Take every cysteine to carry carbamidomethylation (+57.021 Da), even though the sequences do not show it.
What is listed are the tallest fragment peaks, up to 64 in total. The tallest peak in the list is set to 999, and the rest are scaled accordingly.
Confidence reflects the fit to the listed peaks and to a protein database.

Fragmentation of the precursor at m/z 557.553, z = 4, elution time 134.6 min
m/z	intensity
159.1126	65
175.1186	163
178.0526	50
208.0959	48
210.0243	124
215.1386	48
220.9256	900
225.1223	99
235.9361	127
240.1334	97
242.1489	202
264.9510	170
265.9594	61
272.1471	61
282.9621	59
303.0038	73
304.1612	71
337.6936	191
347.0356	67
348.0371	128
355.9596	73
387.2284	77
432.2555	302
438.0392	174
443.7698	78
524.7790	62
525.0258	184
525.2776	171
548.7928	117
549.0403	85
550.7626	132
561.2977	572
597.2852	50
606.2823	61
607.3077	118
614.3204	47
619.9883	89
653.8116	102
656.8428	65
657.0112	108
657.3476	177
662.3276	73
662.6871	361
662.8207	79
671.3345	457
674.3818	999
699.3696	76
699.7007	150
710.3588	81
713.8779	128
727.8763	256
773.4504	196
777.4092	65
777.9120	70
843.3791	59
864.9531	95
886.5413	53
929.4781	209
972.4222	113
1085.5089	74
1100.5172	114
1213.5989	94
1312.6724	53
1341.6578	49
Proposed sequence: LQKEVDRLEDDLVLEKER
Conf.: secure, 99%
Other possibilities: nothing close
Share of listed intensity explained: 51%
Bonds covered: 10 of 17
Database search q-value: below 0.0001
Source protein: Tropomyosin-1, isoforms 9A/A/B (Tm1, P06754)
Protein's organism: Drosophila melanogaster
Precursor neutral mass: 2226.183 Da
Order taken from the database: L1-Q2, V5-D11
Annotated peaks:
ion	m/z
y1	175.1186
b2-NH3	225.1223
b2	242.1489
y4-H2O(2+)	272.1471
y2	304.1612
y5(2+)	337.6936
y6(2+)	387.2284
y3	432.2555
y7(2+)	443.7698
y4	561.2977
y15(3+)	619.9883
b11-H2O(2+)	662.3276
y16(3+)	662.6871
b11-NH3(2+)	662.8207
b11(2+)	671.3345
y5	674.3818
b12(2+)	727.8763
y6	773.4504
b13(2+)	777.4092
b13(2+)+i	777.9120
y14(2+)	864.9531
y7	886.5413
y15(2+)	929.4781
b11	1341.6578

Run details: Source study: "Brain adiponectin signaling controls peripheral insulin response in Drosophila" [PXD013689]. The sample was prepared from Drosophila melanogaster. Protease: trypsin. What were the spectra measured on? Q Exactive.